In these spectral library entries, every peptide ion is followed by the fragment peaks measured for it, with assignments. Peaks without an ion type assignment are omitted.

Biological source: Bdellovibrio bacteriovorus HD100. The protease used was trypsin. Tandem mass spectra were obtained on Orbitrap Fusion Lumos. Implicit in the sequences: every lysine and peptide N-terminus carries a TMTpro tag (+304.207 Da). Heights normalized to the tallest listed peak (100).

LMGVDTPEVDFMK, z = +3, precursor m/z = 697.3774
(305.214,14%) [intact tag]
(326.171,41%) [int PEV]
(418.299,22%) [b1]
(441.197,37%) [int PEVD]
(451.318,100%) [y1]
(549.336,13%) [b2]
(582.359,61%) [y2]
(606.360,42%) [b3]
(705.425,39%) [b4]
(729.428,39%) [y3]
(820.454,72%) [b5]
(844.453,39%) [y4]
(903.493,14%) [b6-H2O]
(921.502,59%) [b6]
Confidence in the match: 99%

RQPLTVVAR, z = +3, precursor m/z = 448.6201
(175.119,74%) [y1]
(229.129,26%) [y2-NH3]
(231.161,28%) [b1 2+]
(246.156,12%) [y2]
(286.676,11%) [b2-NH3 2+]
(294.181,12%) [int PLT-H2O]
(295.190,21%) [b2 2+]
(305.214,35%) [intact tag]
(312.192,17%) [int PLT]
(345.225,27%) [y3]
(444.291,46%) [y4]
(450.782,42%) [b5 2+]
(500.318,66%) [b6 2+]
(545.339,78%) [y5]
(572.346,87%) [b2-NH3]
(658.422,22%) [y6]
(755.477,100%) [y7]
(883.532,41%) [y8]
Confidence in the match: 99%

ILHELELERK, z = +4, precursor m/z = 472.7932
(110.071,70%) [imm(H)]
(239.113,3%) [int HE-CO]
(243.134,4%) [int EL]
(251.150,3%) [int LH]
(267.108,6%) [int HE]
(304.213,5%) [y2 2+]
(305.214,25%) [intact tag]
(334.724,33%) [b3 2+]
(390.303,22%) [a1]
(399.245,33%) [b4 2+]
(418.298,70%) [b1]
(425.278,12%) [y4 2+]
(451.320,19%) [y1]
(453.263,18%) [y8 3+]
(503.387,7%) [a2]
(520.309,7%) [b6 2+]
(531.382,100%) [b2]
(546.340,47%) [y6 2+]
(590.397,4%) [y2-NH3]
(601.854,5%) [y7-H2O 2+]
(610.862,52%) [y7 2+]
(640.451,4%) [a3]
(668.443,4%) [b3]
(679.392,25%) [y8 2+]
(735.932,11%) [y9 2+]
Confidence in the match: 99%

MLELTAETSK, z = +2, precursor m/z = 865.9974
(305.213,40%) [intact tag]
(408.259,22%) [a1]
(436.254,87%) [b1]
(451.318,54%) [y1]
(521.342,9%) [a2]
(538.350,47%) [y2]
(549.339,44%) [b2]
(639.399,55%) [y3]
(650.385,11%) [a3]
(678.381,100%) [b3]
(750.428,7%) [y4-H2O]
(768.441,33%) [y4]
(791.463,51%) [b4]
(839.479,30%) [y5]
(874.499,10%) [b5-H2O]
(892.506,29%) [b5]
(893.514,30%) [b5 isotope]
(940.526,39%) [y6]
(945.540,13%) [b6-H2O]
(963.546,17%) [b6]
(1053.609,18%) [y7]
(1092.591,31%) [b7]
(1182.648,14%) [y8]
(1183.655,19%) [y8 isotope]
(1193.639,8%) [b8]
(1295.735,11%) [y9]
Confidence in the match: 99%